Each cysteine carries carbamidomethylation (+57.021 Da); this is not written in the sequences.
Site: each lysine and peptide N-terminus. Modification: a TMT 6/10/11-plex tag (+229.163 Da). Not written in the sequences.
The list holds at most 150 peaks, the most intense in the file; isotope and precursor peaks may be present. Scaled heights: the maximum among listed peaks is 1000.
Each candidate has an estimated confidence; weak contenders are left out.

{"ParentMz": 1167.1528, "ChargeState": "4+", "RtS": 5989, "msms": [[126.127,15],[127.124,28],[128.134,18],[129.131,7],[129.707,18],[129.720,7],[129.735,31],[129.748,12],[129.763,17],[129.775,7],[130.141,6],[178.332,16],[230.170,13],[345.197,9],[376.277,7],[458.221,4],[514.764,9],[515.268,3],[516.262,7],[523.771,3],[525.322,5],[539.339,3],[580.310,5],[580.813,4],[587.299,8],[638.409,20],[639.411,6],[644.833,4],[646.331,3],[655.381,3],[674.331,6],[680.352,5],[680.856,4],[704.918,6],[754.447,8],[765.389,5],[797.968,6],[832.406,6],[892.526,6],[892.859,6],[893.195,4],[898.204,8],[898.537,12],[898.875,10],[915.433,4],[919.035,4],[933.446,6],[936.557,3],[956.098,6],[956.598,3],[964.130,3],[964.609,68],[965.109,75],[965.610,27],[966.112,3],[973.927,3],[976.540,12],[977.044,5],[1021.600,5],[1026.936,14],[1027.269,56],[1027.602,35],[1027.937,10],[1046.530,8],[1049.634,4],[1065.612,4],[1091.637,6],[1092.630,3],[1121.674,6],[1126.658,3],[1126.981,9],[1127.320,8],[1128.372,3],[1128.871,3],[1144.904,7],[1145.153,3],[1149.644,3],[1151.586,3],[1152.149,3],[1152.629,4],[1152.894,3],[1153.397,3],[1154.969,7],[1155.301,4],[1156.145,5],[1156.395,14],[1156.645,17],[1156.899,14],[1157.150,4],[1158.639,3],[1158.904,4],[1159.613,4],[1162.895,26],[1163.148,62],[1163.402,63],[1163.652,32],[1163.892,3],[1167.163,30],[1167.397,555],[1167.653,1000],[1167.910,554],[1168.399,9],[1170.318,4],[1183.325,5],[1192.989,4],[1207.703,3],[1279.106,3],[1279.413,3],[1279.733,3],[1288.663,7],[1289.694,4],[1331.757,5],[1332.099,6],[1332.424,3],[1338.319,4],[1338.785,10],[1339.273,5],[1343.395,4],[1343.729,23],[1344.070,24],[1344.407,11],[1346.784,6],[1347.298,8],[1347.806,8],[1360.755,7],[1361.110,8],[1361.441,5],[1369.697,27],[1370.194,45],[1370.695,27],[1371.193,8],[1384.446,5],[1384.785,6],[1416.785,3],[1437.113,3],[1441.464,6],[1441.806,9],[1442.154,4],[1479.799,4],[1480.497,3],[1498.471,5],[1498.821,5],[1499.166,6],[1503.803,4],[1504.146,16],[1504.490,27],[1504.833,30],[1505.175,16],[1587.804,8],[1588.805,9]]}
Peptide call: DGNASGTTLLEALDCILPPTRPTDKPLRLPLQDVYK
Probability correct: 0.90
Formula: C199[13C]12H349N50[15N]3O62S
Theoretical neutral mass: 4664.5820 Da
Mass error: +0.0 ppm
Bonds covered: 16 of 35
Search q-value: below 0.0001
Residues whose order the peaks leave open: G2-N3, G6-T7, A12-D14, C15-L17, P18-D24, K25-L29, P30-D33
Fragment annotation: 376.277 = y1, 539.339 = y2, 638.409 = y3, 1091.637 = y7, 964.609 = y12 2+, 898.204 = y19 3+, 1026.936 = y22 3+, 1126.658 = y25 3+, 345.197 = b1, 516.262 = b3, 587.299 = b4, 674.331 = b5, 832.406 = b7, 933.446 = b8, 1046.530 = b9, 1159.613 = b10, 1288.663 = b11, 1587.804 = b14, 1369.697 = b24 2+, 1343.395 = b33 3+, 956.098 = y12-NH3 2+, 915.433 = b8-H2O, 646.331 = a5, 1162.895 = parent-NH3 4+, 230.170 = cleaved tag, 126.127 = reporter ion, 127.124 = reporter ion, 128.134 = reporter ion, 129.131 = reporter ion, 130.141 = reporter ion, 639.411 = y3 isotope, 898.537 = y19 3+ isotope, 898.875 = y19 3+ 2nd isotope, 956.598 = y12-NH3 2+ isotope, 965.109 = y12 2+ isotope, 965.610 = y12 2+ 2nd isotope, 966.112 = y12 2+ 3rd isotope, 1092.630 = y7 isotope, 1163.148 = parent-NH3 4+ isotope, 1163.402 = parent-NH3 4+ 2nd isotope, 1163.652 = parent-NH3 4+ 3rd isotope, 1370.194 = b24 2+ isotope, 1370.695 = b24 2+ 2nd isotope, 1371.193 = b24 2+ 3rd isotope, 1588.805 = b14 isotope

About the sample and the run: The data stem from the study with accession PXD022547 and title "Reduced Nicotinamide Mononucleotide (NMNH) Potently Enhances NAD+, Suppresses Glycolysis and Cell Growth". The sample was taken from Homo sapiens. Recorded for this sample: material: cultured cells. Peptides were generated by digestion with trypsin. The measurements used Orbitrap Fusion Lumos as the mass spectrometer and HCD for fragmentation.